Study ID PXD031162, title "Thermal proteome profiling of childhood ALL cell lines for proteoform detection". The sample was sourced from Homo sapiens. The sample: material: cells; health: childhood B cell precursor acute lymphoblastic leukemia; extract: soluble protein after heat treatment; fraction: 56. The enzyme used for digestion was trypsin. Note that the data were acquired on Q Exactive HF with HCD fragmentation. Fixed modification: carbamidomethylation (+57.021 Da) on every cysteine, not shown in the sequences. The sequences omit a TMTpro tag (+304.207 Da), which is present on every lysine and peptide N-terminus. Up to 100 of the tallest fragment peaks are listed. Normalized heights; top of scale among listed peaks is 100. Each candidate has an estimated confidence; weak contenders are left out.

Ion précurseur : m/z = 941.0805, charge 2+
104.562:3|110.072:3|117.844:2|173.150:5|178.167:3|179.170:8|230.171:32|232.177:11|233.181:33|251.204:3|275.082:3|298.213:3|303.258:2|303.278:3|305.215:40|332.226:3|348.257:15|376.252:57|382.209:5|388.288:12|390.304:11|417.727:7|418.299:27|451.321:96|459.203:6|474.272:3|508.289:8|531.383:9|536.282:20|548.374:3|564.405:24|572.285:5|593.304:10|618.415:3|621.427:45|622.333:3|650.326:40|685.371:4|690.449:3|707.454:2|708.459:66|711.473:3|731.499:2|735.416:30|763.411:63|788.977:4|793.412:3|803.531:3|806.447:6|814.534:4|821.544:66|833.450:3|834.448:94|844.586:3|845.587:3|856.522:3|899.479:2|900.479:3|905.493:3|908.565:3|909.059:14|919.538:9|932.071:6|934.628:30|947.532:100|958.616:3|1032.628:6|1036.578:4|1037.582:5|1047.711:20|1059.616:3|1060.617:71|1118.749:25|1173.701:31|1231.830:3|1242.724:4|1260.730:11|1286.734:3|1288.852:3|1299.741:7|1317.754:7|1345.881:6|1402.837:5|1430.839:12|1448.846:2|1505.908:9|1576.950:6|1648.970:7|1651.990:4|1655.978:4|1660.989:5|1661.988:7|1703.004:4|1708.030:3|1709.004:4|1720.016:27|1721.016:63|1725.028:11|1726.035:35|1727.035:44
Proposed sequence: ACGGIALILSGLK (99%)
Mods: only the fixed ones
Elemental formula: C72[13C]14H151N17[15N]4O22S
Calculated mass: 1880.1414 Da
Precursor error: +2.7 ppm
Explained intensity: 67%
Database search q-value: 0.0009
Termini: one end was not made by the enzyme
Order not fixed by the main ion series: none
Interpreted peaks:
mz,ion
451.321,y1
564.405,y2
621.427,y3
708.459,y4
821.544,y5
934.628,y6
1047.711,y7
1118.749,y8
1231.830,y9
1288.852,y10
1345.881,y11
1505.908,y12
376.252,b1
536.282,b2
593.304,b3
650.326,b4
763.411,b5
834.448,b6
947.532,b7
1060.617,b8
1173.701,b9
1260.730,b10
1317.754,b11
1430.839,b12
690.449,y4-H2O
803.531,y5-H2O
1242.724,b10-H2O
1299.741,b11-H2O
348.257,a1
508.289,a2
622.333,a4
735.416,a5
919.538,a7
1032.628,a8
1402.837,a12
932.071,prec-H2O++
275.082,int CGG
298.213,int IAL
305.215,tag ion